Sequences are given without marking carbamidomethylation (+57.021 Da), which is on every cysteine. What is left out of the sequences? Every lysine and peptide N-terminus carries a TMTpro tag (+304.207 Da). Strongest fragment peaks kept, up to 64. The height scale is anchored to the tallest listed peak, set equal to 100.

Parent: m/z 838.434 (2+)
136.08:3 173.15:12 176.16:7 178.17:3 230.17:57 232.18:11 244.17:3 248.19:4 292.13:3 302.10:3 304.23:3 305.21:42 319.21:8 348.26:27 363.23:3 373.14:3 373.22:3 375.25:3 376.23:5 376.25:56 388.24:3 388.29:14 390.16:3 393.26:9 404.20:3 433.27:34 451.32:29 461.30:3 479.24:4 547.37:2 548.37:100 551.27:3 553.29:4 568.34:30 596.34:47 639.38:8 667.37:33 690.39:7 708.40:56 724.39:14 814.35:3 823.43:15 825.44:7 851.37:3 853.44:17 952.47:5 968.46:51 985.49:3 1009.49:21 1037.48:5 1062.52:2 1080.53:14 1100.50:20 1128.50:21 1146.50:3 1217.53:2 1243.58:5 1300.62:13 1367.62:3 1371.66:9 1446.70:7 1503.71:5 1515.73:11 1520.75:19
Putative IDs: {"AGYAGEDCPK": 0.99}
Mods: only the fixed ones
Theoretical neutral mass: 1674.8533 Da
Bond coverage: 9 of 9
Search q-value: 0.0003
Fragment ions: 136.08 = immonium Y | 292.13 = internal GYA | 302.10 = internal GED | 305.21 = intact tag | 348.26 = a1 | 373.14 = internal AGED | 376.25 = b1 | 433.27 = b2 | 451.32 = y1 | 548.37 = y2 | 568.34 = a3 | 596.34 = b3 | 639.38 = a4 | 667.37 = b4 | 690.39 = y3-H2O | 708.40 = y3 | 724.39 = b5 | 823.43 = y4 | 825.44 = a6 | 853.44 = b6 | 952.47 = y5 | 968.46 = b7 | 1009.49 = y6 | 1062.52 = y7-H2O | 1080.53 = y7 | 1100.50 = a8 | 1128.50 = b8 | 1300.62 = y9

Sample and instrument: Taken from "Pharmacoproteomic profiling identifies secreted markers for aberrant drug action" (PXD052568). This sample is of Homo sapiens origin. Secretome or cell samples prepared by SP3 with trypsin/LysC digestion, TMT or TMTpro labelling, and high-pH reversed-phase fractionation. Nano-LC C18 (50 cm) separation, data-dependent HCD on Q Exactive or Orbitrap Fusion Lumos. Sample conditions: strain: HepaRG. Proteolysis: trypsin.